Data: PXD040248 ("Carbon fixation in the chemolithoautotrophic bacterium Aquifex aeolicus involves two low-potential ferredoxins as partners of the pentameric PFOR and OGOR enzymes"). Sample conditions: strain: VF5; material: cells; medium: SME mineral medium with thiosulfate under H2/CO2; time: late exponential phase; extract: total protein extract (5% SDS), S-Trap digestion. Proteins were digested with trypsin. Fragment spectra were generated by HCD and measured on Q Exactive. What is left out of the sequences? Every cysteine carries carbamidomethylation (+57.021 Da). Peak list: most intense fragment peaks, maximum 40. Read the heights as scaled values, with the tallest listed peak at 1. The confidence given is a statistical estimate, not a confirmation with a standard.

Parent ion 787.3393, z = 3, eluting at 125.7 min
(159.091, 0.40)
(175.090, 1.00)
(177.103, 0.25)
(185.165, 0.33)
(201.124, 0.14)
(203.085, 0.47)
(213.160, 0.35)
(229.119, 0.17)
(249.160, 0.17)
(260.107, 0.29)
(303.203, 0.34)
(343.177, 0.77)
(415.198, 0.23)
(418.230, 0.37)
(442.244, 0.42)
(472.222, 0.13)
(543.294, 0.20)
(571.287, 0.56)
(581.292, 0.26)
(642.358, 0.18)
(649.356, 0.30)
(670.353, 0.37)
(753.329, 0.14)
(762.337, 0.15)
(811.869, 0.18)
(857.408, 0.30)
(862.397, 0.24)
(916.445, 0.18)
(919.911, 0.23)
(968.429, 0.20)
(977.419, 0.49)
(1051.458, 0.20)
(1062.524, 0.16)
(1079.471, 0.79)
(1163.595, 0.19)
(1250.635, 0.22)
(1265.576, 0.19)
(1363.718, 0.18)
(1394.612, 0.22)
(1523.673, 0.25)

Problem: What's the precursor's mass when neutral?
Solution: By the relation M = (m/z − 1.00728) × 3, M is 2358.996 Da.

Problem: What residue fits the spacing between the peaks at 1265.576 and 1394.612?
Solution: Peak-to-peak difference 129.036; matches glutamate (E), residue mass 129.043.

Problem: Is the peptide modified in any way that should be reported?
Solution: No, none.

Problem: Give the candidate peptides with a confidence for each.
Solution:
#1 AMGFDDTVEEGDHVFEYDGVK, probability 0.99

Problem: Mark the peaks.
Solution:
a2: 175.090
internal TV: 201.124
b2: 203.085
internal VE: 229.119
b3: 260.107
y3: 303.203
y4: 418.230
y5: 581.292
y13-H2O^2: 753.329
y13^2: 762.337
y14^2: 811.869
y7: 857.408
y15^2: 862.397
y16^2: 919.911
y17-H2O^2: 968.429
y17^2: 977.419
y19^2: 1079.471
y11: 1265.576
y12: 1394.612
y13: 1523.673

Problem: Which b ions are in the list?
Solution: b2 and b3.

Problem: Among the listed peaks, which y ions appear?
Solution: y3, y4, y5, y7, y11, y12, y13, y14, y15, y16, y17 and y19.